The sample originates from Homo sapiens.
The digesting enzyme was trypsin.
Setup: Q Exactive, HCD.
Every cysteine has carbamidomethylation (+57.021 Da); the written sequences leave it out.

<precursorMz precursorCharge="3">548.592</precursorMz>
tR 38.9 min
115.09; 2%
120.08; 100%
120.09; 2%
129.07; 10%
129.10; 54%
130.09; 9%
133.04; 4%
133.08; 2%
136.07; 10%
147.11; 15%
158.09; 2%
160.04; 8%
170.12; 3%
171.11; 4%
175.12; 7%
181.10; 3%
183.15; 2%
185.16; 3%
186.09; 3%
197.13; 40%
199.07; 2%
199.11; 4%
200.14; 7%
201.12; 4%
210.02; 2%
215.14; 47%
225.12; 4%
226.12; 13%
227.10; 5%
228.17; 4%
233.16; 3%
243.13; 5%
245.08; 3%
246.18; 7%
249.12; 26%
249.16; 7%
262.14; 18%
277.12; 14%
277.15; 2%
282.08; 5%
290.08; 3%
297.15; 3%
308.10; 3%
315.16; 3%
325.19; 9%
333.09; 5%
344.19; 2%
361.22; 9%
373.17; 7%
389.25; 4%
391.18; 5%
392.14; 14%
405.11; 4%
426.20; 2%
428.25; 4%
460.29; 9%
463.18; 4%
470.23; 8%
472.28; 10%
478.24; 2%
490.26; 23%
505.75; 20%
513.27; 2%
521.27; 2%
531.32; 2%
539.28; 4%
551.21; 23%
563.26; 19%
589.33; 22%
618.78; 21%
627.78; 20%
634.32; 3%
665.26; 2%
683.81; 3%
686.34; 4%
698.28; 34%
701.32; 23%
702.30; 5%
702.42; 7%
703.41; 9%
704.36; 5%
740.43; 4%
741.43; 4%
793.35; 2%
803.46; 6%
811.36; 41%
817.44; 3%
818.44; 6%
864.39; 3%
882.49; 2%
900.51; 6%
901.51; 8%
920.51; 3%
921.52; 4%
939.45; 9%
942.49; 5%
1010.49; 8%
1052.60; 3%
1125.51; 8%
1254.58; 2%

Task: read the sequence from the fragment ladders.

The 3+ precursor ion, m/z 548.592, has neutral mass 1642.754 Da.

y ladder, starting at 19.018 for water plus a proton, read from the C-terminus:
y1 147.11: +128.09 = K
y2 262.14: +115.03 = D
y3 391.18: +129.04 = E
y4 551.21: +160.03 = C(+57.02)
y5 698.28: +147.07 = F
y6 811.36: +113.08 = L/I
y7 939.45: +128.09 = K
y8 1010.49: +71.04 = A
y9 1125.51: +115.02 = D
Remaining mass between the last y ion and MH+: 518.25 = an open gap

What the steps support is {518.25}DAKLFCEDK; they leave the rest open. Any L could be I.

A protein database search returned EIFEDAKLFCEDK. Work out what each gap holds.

The gap of 518.25 is EIFE, calculated 518.238.
Whole peptide: calculated 1642.755 Da, measured 1642.754.

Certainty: secure
Ion assignments:
- immonium F, 120.08
- y1-H2O, 129.10
- y1-NH3, 130.09
- immonium C(cam), 133.04
- y1, 147.11
- internal AK, 200.14
- a2, 215.14
- b2-H2O, 225.12
- b2, 243.13
- internal ED, 245.08
- internal FE-CO, 249.12
- y2, 262.14
- internal FE, 277.12
- internal CE, 290.08
- internal FC, 308.10
- internal DAK, 315.16
- y3-H2O, 373.17
- y3, 391.18
- internal FED, 392.14
- internal CED, 405.11
- internal DAKL, 428.25
- internal AKLF, 460.29
- internal FEDA, 463.18
- y7^2+, 470.23
- y8^2+, 505.75
- y4, 551.21
- y9^2+, 563.26
- b10-NH3^2+, 618.78
- y10^2+, 627.78
- y5, 698.28
- y11^2+, 701.32
- y6-H2O, 793.35
- y6, 811.36
- y7, 939.45
- y8, 1010.49
- y9, 1125.51
Likely also present: KVPQVSTPTLVEVSR (3+, m/z 547.32): y1 175.12, b2 228.17, y3 361.22, y4 490.26, y5 589.33, b7 740.43, y8 900.51